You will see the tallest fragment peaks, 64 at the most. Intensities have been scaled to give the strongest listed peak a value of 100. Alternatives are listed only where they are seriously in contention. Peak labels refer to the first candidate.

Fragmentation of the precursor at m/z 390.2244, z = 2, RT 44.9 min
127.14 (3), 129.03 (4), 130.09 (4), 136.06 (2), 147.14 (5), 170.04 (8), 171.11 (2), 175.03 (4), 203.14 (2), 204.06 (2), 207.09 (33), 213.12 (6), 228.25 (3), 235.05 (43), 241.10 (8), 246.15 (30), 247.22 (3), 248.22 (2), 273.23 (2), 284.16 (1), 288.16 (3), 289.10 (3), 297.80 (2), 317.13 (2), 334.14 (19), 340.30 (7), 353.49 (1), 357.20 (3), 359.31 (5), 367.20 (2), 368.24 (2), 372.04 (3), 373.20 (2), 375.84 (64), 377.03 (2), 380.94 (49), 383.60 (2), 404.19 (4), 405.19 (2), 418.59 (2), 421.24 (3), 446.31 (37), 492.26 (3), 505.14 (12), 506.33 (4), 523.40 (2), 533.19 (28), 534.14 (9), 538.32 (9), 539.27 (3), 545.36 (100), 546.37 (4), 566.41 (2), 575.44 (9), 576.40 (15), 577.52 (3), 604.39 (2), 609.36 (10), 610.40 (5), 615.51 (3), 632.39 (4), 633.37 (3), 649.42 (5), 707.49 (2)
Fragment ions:
  175.03 y1
  207.09 a2
  235.05 b2
  288.16 y2
  334.14 b3
  359.31 y3
  380.94 prec-H2O^2+
  421.24 b4
  446.31 y4
  492.26 b5
  545.36 y5
  546.37 y5 M+1
Peptide call: SFVSAIR (98%)
Modifications: none; Mass error: +0.7 ppm; Matched intensity: 49%; Neutral mass: 778.434 Da; Stretches of unproven order: S1-F2

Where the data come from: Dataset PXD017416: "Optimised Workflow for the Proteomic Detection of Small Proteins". The specimen is from Bacillus subtilis subsp. subtilis str. 168. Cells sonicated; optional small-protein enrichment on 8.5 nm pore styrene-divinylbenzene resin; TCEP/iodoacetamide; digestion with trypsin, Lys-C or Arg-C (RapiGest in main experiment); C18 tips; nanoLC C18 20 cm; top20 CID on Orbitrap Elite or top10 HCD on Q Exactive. Conditions of this sample: strain: 168 trp+; material: cells; extract: trypsin digest; method: LTQ Orbitrap Elite, CID. The protease used was trypsin. Note that fragmentation was by CID. The fragment scans are low resolution (about ±0.5 m/z).